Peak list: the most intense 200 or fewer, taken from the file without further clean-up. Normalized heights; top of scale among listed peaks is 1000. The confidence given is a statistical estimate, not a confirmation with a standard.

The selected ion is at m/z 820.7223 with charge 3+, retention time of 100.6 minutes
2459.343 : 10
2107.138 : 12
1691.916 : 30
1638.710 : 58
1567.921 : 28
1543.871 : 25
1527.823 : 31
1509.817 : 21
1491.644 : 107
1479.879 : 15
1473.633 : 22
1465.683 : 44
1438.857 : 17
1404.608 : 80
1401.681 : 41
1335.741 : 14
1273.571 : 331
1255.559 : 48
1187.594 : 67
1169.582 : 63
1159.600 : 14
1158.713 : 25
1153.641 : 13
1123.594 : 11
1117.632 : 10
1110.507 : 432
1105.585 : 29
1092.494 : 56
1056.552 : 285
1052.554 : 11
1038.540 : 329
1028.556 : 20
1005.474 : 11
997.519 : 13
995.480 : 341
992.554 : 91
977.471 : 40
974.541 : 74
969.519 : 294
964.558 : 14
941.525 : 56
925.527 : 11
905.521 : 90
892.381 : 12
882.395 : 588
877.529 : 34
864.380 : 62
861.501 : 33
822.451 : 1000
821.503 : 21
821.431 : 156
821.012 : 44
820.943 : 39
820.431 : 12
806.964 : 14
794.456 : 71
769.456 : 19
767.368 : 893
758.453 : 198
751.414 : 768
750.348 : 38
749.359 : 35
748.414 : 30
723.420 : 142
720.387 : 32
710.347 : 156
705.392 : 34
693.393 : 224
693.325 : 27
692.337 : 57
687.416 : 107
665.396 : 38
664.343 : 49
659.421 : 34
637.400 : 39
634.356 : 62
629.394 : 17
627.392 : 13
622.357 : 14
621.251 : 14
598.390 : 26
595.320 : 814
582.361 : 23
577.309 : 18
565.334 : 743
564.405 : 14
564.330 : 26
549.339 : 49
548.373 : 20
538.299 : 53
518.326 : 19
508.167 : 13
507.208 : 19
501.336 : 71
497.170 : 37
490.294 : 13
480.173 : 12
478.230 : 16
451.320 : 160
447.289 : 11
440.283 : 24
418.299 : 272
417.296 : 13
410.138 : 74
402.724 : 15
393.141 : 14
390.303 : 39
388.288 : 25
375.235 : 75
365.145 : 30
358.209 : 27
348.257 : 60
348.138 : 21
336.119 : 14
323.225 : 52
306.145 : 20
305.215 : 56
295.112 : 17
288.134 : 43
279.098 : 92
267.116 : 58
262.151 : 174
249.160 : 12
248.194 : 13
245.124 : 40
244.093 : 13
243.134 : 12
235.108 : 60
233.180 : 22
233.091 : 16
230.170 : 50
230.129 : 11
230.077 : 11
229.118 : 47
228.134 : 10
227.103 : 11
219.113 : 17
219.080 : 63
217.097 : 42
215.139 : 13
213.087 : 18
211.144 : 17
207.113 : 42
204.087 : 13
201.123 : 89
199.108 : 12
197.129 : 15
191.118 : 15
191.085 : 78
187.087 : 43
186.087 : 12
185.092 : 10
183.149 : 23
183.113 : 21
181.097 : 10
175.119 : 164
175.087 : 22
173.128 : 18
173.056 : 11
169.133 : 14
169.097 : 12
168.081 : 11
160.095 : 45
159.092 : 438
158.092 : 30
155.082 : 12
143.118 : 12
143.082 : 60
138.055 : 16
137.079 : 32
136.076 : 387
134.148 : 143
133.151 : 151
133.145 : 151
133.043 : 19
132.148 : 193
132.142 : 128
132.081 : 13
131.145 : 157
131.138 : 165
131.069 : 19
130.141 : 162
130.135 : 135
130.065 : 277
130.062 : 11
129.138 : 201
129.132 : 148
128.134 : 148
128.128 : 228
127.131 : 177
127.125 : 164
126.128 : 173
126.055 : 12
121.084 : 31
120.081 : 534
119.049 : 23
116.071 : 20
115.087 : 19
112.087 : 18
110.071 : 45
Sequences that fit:
  (tmtpro)-LM(ox)WAFSMYDLDGN(deam)GYISR - probable
  (tmtpro)-LMW(ox)AFSMYDLDGN(deam)GYISR - unlikely
PTMs: a TMTpro tag on the N-terminus, oxidation on M2 and deamidation on N13
Calculated monoisotopic mass: 2459.1462 Da
Mass error: -0.5 ppm
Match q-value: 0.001
What each peak is, assuming the first: 112.087 [Imm-R-NH3], 120.081 [Imm-F], 121.084 [Imm-F+i], 126.128 [reporter ion], 127.125 [reporter ion], 127.131 [reporter ion], 128.128 [reporter ion], 128.134 [reporter ion], 129.132 [reporter ion], 129.138 [reporter ion], 130.135 [reporter ion], 130.141 [reporter ion], 131.138 [reporter ion], 131.145 [reporter ion], 132.142 [reporter ion], 132.148 [reporter ion], 133.145 [reporter ion], 133.151 [reporter ion], 134.148 [reporter ion], 136.076 [Imm-Y], 137.079 [Imm-Y+i], 158.092 [y1-NH3], 159.092 [Imm-W], 160.095 [Imm-W+i], 173.056 [int. DG], 173.128 [int. IS-CO], 175.119 [y1], 183.113 [int. IS-H2O], 191.085 [int. SM-CO], 191.118 [int. AF-CO], 201.123 [int. IS], 207.113 [int. FS-CO], 217.097 [int. FS-H2O], 219.080 [int. SM], 219.113 [int. AF], 229.118 [int. DL], 230.077 [int. GN(deam)G], 235.108 [int. FS], 245.124 [y2-NH3], 262.151 [y2], 267.116 [int. MY-CO], 279.098 [int. YD], 288.134 [int. AFS-H2O], 295.112 [int. MY], 305.215 [tag ion], 306.145 [int. AFS], 336.119 [int. N(deam)GY], 358.209 [y3-NH3], 375.235 [y3], 390.303 [a1], 393.141 [int. GN(deam)GY], 410.138 [int. MYD], 418.299 [b1], 497.170 [int. SMYD], 501.336 [b2-CH4SO], 507.208 [int. YDLD], 538.299 [y4], 565.334 [b2], 577.309 [y5-H2O], 595.320 [y5], 687.416 [b3-CH4SO], 692.337 [y6-H2O], 693.325 [y6-NH3], 710.347 [y6], 723.420 [a3], 749.359 [y7-H2O], 750.348 [y7-NH3], 751.414 [b3], 758.453 [b4-CH4SO], 767.368 [y7], 794.456 [a4], 822.451 [b4], 864.380 [y8-H2O], 882.395 [y8], 905.521 [b5-CH4SO], 941.525 [a5], 969.519 [b5], 977.471 [y9-H2O], 992.554 [b6-CH4SO], 995.480 [y9], 1028.556 [a6], 1038.540 [b6-H2O], 1056.552 [b6], 1092.494 [y10-H2O], 1110.507 [y10], 1123.594 [b7-CH4SO], 1159.600 [a7], 1169.582 [b7-H2O], 1187.594 [b7], 1255.559 [y11-H2O], 1273.571 [y11], 1401.681 [b9-CH4SO], 1404.608 [y12], 1465.683 [b9], 1473.633 [y13-H2O], 1491.644 [y13], 1638.710 [y14]

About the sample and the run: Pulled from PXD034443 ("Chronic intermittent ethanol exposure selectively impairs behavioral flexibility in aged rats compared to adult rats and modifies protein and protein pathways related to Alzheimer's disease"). Taxon: Rattus norvegicus. Experimental condition: material: hippocampus; time: young adult (8 weeks old at start); tmt mix: ethanol gavage and water gavage rats; fraction: 10. The proteins underwent trypsin digestion. These spectra were measured on Q Exactive HF.